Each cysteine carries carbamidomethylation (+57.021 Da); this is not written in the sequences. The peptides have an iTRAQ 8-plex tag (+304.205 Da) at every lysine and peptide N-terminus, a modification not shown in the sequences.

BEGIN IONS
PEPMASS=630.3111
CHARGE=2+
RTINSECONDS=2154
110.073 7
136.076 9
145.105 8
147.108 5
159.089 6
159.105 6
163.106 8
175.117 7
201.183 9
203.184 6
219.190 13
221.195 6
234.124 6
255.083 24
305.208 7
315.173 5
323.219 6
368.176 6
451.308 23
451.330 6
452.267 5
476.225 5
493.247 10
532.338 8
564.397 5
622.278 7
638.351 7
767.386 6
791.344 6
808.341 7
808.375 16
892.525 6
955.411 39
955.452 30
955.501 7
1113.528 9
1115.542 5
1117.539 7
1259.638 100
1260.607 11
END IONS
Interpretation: FWENFGR
Certainty: confident
Runners-up: nothing close
Mods: only the fixed ones; Calculated monoisotopic mass: 1258.6402 Da; Mass error: -25.8 ppm; Share of listed intensity explained: 39%; Neutral mass: 1258.608 Da
Labelled peaks: 1259.638 [prec] | 808.375 [y6] | 493.247 [y4] | 175.117 [y1] | 622.278 [y5] | 305.208 [intact tag] | 638.351 [b2] | 159.089 [W immonium] | 791.344 [y6-NH3] | 767.386 [b3] | 476.225 [y4-NH3] | 452.267 [b1]

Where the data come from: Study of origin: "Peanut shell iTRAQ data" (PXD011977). Species of origin: Arachis hypogaea. The sample: run type: fraction series; material: shell; extract: high-pH reversed-phase peptide fraction; itraq channels: mixed treatment conditions. Protein cleavage by trypsin. Acquired on TripleTOF 5600.